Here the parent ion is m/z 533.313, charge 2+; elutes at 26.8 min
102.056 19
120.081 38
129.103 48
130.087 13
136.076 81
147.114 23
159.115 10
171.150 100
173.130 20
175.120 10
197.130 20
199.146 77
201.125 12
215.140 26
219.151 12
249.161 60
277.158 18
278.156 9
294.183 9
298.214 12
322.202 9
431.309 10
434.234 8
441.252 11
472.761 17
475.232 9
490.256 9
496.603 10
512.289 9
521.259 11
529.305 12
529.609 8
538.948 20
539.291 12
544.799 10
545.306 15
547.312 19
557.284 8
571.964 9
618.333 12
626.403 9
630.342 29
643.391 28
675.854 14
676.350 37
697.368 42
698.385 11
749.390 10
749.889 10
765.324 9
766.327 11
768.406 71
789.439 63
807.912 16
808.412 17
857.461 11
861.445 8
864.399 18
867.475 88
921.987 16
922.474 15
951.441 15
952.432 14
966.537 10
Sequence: VVVAGQAFFK
Est. probability: 99%
PTMs: none
Backbone bonds with an ion: 8 of 9
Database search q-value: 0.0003
Protein: Ribonuclease II (C3Y92_18770, A0A4P6HUK2)
Location: 165-174
Order taken from the database: G5-Q6
Identified fragments:
- 120.08: imm(F)
- 129.10: y1-H2O
- 130.09: y1-NH3
- 147.11: y1
- 171.15: a2
- 199.15: b2
- 277.16: y2-NH3
- 294.18: y2
- 298.21: b3
- 441.25: y3
- 512.29: y4
- 697.37: y6
- 768.41: y7
- 867.48: y8
- 966.54: y9

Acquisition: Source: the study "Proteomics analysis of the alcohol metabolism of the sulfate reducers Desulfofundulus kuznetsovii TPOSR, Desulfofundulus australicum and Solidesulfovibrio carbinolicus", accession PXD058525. Recorded for this sample: material: cells; genotype: wild type; treatment: electron donor: ethanol; dose: 20 mM; medium: sulfate basal medium with cobalt and vitamin B12; time: mid-exponential phase. Cleaved with trypsin. Fragmentation was carried out by HCD, with Orbitrap Exploris 480 as the instrument.